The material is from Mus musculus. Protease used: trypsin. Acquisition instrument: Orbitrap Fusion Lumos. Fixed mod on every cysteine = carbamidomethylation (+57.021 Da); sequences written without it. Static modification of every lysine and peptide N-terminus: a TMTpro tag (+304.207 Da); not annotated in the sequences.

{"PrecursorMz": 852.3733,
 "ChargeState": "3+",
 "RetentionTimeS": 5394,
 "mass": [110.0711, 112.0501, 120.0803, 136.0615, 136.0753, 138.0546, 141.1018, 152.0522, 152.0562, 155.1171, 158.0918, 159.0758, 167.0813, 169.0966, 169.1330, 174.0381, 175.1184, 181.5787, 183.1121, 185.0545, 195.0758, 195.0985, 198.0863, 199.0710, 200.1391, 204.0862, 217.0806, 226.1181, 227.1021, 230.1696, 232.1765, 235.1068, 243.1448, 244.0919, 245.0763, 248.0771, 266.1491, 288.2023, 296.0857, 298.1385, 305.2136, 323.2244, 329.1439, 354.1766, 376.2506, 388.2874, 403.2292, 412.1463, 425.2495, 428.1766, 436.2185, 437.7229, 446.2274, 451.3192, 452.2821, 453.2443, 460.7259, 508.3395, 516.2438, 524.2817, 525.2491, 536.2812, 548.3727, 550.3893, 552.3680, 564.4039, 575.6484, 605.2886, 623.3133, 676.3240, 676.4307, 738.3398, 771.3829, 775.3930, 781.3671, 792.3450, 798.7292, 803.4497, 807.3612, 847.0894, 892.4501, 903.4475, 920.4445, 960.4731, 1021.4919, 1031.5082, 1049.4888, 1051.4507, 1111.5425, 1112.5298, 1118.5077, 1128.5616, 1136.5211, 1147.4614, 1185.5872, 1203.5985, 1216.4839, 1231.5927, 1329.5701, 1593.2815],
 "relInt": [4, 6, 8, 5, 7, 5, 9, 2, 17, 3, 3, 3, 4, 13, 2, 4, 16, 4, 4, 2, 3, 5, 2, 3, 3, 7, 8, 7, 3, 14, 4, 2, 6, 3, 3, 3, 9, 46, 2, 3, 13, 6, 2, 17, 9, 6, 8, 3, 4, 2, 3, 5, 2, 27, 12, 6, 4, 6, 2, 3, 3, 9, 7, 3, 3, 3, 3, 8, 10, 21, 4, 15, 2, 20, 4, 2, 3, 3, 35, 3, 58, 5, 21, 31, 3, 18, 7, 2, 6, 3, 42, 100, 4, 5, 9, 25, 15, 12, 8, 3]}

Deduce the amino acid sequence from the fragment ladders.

For precursor m/z 852.3733 and charge 3+: neutral mass 2554.098 Da.

y series from the C-terminal end, starting value H2O + H+ (19.018):
y1 175.1184: +156.1006 = R
y2 288.2023: +113.0839 = L/I
y3 403.2292: +115.0269 = D
y5 605.2886: +202.0594 = a gap that fits A + M, or D + S (order open)
y6 676.3240: +71.0354 = A
y7 775.3930: +99.0690 = V
y8 903.4475: +128.0545 = Q
y9 960.4731: +57.0256 = G
y10 1031.5082: +71.0351 = A
y11 1128.5616: +97.0534 = P
Gap from the last y ion to MH+: 1426.54 = a stretch of undetermined residues

The b series goes from the N-terminus, and its starting value is a proton (1.007):
b1 376.2506: +375.2433 = A with the terminal +304.21
b2 536.2812: +160.0306 = C(+57.02)
b3 623.3133: +87.0321 = S
b4 738.3398: +115.0265 = D
b? 1147.4614: +409.1216 = a stretch of undetermined residues

The complement of y 1128.5616 lies 280.09 from b 1147.4614: a stretch of undetermined residues

From these steps alone: ACSD{409.1216}{280.09}PAGQVA{202.0594}DLR. L = Leu or Ile.

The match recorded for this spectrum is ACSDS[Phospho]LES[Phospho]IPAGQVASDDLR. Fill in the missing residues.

Gap 409.1216 -> S[Phospho]LE (409.125)
Gap 280.09 -> S[Phospho]I (280.082)
Gap 202.0594 -> SD (202.059)
Its calculated mass is 2554.098 Da, and the precursor gives 2554.098.

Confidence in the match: very high
Assigned peaks: 1128.5616 y11 | 288.2023 y2 | 807.3612 b5-H3PO4 | 960.4731 y9 | 676.3240 y6 | 920.4445 b6-H3PO4 | 775.3930 y7 | 1031.5082 y10 | 354.1766 internal PAGQ | 175.1184 y1 | 1216.4839 b8-H3PO4 | 738.3398 b4 | 305.2136 tag ion | 169.0966 internal PA | 623.3133 b3 | 536.2812 b2 | 141.1018 internal PA-CO | 376.2506 b1 | 605.2886 y5 | 403.2292 y3 | 1329.5701 b9-H3PO4 | 1049.4888 b7-H3PO4 | 226.1181 internal PAG | 1111.5425 y11-NH3 | 453.2443 internal PAGQV | 1147.4614 b7 | 903.4475 y8 | 524.2817 internal PAGQVA | 158.0918 y1-NH3 | 159.0758 internal AS